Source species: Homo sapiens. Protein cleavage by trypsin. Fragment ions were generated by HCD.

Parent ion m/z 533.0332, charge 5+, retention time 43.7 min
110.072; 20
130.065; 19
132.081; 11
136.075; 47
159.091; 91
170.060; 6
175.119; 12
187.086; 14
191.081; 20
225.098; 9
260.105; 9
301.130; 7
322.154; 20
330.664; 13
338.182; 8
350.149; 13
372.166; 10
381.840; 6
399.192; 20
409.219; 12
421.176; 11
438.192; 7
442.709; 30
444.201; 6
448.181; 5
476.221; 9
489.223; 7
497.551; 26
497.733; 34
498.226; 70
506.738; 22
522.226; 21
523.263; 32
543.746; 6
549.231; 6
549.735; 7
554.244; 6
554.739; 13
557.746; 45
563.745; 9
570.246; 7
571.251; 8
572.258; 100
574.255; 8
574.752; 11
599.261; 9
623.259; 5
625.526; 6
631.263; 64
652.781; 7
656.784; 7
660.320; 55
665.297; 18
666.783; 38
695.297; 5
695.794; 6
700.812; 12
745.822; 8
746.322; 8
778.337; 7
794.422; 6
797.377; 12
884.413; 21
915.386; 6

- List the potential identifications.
  YWQHYHQAM[Oxidation]AWMQSHHNAYR
Confidence: 0.99

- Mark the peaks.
  110.072 → H immonium
136.075 → Y immonium
159.091 → W immonium
175.119 → y1
225.098 → int(SH)
260.105 → int(MQ)
301.130 → int(HY)
322.154 → a2
330.664 → y5^2
338.182 → y2
350.149 → b2
372.166 → b8^3
381.840 → y9^3
399.192 → y6^2
409.219 → y3
421.176 → b9^3
442.709 → y7^2
497.733 → y8-H2O^2
498.226 → y8-NH3^2
506.738 → y8^2
522.226 → b7^2
523.263 → y4
549.231 → b8-NH3^2
549.735 → b8-NH3^2+i
557.746 → b8^2
563.745 → y9-NH3^2
572.258 → y9^2
631.263 → b9^2
656.784 → y10-NH3^2
660.320 → y5
665.297 → y10^2
666.783 → b10^2
700.812 → y11^2
797.377 → y6
884.413 → y7
915.386 → b6